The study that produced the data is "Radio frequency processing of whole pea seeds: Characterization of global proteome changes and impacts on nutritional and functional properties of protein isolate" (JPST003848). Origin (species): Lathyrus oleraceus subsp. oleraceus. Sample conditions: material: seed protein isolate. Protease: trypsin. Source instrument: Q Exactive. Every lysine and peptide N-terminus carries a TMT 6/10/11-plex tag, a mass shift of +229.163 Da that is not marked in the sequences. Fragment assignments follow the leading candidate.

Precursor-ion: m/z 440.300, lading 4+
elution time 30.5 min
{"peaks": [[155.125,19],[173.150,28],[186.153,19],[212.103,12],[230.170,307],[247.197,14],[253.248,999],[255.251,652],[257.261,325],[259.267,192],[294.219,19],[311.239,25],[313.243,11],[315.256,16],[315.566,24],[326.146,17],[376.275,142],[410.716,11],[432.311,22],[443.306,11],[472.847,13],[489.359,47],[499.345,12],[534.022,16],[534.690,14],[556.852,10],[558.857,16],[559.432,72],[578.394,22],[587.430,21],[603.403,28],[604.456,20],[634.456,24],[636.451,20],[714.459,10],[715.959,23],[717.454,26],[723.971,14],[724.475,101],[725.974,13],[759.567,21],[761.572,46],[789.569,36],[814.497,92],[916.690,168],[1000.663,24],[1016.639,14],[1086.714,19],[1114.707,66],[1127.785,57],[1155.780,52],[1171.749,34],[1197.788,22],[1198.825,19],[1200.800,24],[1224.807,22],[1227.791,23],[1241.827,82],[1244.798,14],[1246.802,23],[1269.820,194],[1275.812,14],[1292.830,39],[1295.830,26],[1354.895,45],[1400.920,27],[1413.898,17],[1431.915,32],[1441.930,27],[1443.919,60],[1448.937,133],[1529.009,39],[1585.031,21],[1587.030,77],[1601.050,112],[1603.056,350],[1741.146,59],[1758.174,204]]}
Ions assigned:
* 230.170 = whole tag
* 294.219 = b1²⁺
* 315.566 = b2³⁺
* 376.275 = y1
* 472.847 = b2²⁺
* 489.359 = y2
* 559.432 = a1
* 578.394 = b4²⁺
* 587.430 = b1
* 603.403 = y3
* 814.497 = y5
* 916.690 = a2
* 1127.785 = a4
* 1155.780 = b4
* 1171.749 = y6
* 1241.827 = a5
* 1269.820 = b5
* 1758.174 = precursor
Ranked matches:
1) KKPNNIK 0.99
Modified residues: only the fixed ones; Elemental formula: C69[13C]16H148N16[15N]4O18; Calculated mass: 1757.1699 Da; Explained intensity: 28%; Bonds covered: 5 of 6; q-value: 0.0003; Neutral mass: 1757.171 Da